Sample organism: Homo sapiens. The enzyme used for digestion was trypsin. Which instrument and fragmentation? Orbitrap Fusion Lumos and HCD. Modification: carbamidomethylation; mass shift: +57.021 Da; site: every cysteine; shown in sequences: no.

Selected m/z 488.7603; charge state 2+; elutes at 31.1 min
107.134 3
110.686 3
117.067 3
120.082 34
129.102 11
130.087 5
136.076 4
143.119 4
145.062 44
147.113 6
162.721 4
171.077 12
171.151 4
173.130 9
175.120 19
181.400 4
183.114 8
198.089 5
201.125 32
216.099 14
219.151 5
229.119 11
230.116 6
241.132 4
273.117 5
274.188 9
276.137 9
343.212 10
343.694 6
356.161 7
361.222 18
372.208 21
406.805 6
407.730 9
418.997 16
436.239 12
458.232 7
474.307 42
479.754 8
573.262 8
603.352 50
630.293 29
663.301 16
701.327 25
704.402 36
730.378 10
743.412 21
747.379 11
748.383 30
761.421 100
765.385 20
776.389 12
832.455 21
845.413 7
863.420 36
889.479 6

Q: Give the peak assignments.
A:
175.12,y1 +R
274.19,y2 +V
361.22,y3 +S
474.31,y4 +L
603.35,y5 +E
704.40,y6 +T
761.42,y7 +G
832.46,y8 +A
889.48,y9 +G
145.06,b2 +SG
216.10,b3 +A
273.12,b4 +G
343.21,y3-H2O
343.69,y6-H2O++
743.41,y7-H2O
372.21,y7-H2O++
407.73,y8-H2O++
436.24,y9-H2O++
198.09,b3-H2O
356.16,b5-H2O
117.07,a2
479.75,precursor-H2O++
173.13,internal LS-CO
183.11,internal LS-H2O
201.13,internal LS
230.12,internal AGT

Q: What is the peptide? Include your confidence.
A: {"SGAGTELSVR": 0.99}

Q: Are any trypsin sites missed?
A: There are none.

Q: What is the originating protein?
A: Tyrosine-protein phosphatase non-receptor type substrate 1 (SIRPA, P78324), residues 136 to 145 (not unique: other genes encoding it, 1).